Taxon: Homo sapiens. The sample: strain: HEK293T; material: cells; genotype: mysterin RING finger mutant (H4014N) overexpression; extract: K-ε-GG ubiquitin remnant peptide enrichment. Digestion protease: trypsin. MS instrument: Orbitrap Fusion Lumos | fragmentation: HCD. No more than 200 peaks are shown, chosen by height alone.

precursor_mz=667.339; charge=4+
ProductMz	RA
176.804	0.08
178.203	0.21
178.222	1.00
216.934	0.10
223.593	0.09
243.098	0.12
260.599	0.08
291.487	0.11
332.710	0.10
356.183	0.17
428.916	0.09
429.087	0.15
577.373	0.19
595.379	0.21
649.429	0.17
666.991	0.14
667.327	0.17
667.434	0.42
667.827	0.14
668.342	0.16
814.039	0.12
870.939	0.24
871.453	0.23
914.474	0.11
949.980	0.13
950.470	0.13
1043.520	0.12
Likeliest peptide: [Acetyl]-AELVQGQSAPVGMK[GG]AEGFVDALHR
ID confidence: 90%
Not ruled out: none close
Calculated monoisotopic mass: 2665.3282 Da
Share of listed intensity explained: 18%
Backbone bonds with an ion: 6 of 23
From protein: Far upstream element-binding protein 3 (FUBP3, Q96I24)
Location: 2-25
Residues whose order the peaks leave open: A1-E2, V4-Q7, S8-A9, P10-A15, G17-R24
Ion assignments: 914.474 [y8]; 1043.520 [y9]; 870.939 [y15++]; 949.980 [y17++]; 243.098 [b2]; 356.183 [b3]